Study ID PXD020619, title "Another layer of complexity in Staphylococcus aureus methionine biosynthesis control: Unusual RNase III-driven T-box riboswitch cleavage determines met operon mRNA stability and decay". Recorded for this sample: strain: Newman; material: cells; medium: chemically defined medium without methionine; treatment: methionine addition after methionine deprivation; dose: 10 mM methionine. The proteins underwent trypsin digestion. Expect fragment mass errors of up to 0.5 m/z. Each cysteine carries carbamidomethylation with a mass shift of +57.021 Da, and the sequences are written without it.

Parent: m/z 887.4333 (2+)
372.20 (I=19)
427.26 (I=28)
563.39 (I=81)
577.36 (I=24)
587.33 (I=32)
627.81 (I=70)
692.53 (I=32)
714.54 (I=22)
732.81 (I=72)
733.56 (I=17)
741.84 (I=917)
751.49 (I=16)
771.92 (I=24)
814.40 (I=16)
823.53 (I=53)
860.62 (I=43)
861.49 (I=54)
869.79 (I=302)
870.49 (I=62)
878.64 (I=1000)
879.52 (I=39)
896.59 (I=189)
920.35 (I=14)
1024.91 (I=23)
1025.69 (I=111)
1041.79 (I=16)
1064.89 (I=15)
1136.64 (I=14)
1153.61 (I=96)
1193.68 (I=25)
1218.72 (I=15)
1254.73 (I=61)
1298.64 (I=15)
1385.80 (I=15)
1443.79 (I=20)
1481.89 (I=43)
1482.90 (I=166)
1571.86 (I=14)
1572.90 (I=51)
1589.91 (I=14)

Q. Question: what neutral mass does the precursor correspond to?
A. 1772.852 Da; that is (m/z − 1.00728) times 2.

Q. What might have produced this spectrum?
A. QYPMTQEGFEK[Label:13C(6)15N(2)]LER[Label:13C(6)15N(4)] (secure)

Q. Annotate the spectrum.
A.
878.64 precursor-18^2+
741.84 y12^2+
896.59 y7
1482.90 y12
1025.69 y8
1153.61 y9
563.39 y4
627.81 y10^2+
1254.73 y10
861.49 b7-17
823.53 y13^2+
1572.90 b13-17
860.62 b7-18
692.53 y5
427.26 y3
1193.68 b10-18
577.36 y9^2+
1443.79 b12-17
372.20 b3-17
1589.91 b13
1571.86 b13-18

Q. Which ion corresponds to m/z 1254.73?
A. You are looking at y10 at m/z 1254.73, which corresponds to the last 10 residues (TQEGFEKLER), charge 1+.